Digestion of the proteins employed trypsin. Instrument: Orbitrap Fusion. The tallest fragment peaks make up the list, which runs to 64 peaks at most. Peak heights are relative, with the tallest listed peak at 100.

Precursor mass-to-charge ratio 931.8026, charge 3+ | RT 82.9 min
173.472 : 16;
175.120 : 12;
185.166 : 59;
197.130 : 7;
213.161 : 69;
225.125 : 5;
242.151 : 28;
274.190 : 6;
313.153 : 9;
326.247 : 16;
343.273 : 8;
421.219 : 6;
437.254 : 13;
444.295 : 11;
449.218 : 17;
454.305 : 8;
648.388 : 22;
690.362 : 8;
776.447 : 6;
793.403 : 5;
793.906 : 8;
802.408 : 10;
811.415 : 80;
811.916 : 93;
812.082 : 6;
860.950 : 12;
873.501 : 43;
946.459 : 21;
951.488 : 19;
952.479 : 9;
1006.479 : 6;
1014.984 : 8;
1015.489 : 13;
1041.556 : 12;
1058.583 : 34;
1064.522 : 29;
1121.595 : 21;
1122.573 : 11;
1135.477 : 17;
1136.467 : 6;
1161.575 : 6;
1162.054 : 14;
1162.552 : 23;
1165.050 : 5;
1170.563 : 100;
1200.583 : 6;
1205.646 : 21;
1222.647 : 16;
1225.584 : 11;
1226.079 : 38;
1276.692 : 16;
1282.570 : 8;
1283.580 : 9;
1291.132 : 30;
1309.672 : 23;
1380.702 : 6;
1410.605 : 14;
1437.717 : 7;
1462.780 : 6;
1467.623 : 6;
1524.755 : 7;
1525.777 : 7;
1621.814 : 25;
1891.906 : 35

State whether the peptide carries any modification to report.
Yes. Modification list: carboxymethylation on C12.

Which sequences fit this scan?
VILQPDVHPGNC[+58.0055]WAFQGPQGFAVVR
Confidence in the match: 99%

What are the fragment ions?
175.12 (y1), 185.17 (a2), 213.16 (b2), 242.15 (internal-LQ), 274.19 (y2), 326.25 (b3), 437.25 (y8(2+)), 444.30 (y4), 449.22 (internal-PDVH), 454.31 (b4), 648.39 (y6), 776.45 (y7), 873.50 (y8), 946.46 (y17(2+)), 1006.48 (y18-NH3(2+)), 1014.98 (y18(2+)), 1015.49 (y18(2+) 13C), 1041.56 (y10-NH3), 1058.58 (y10), 1064.52 (y19(2+)), 1162.05 (y21-NH3(2+)), 1162.55 (y21-NH3(2+) 13C), 1170.56 (y21(2+)), 1205.65 (y11), 1225.58 (y22-H2O(2+)), 1226.08 (y22-NH3(2+)), 1276.69 (y12), 1291.13 (y23(2+)), 1462.78 (y13), 1891.91 (y17)

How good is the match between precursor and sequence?
Theoretical m/z = 931.8025, thus error = +0.1 ppm.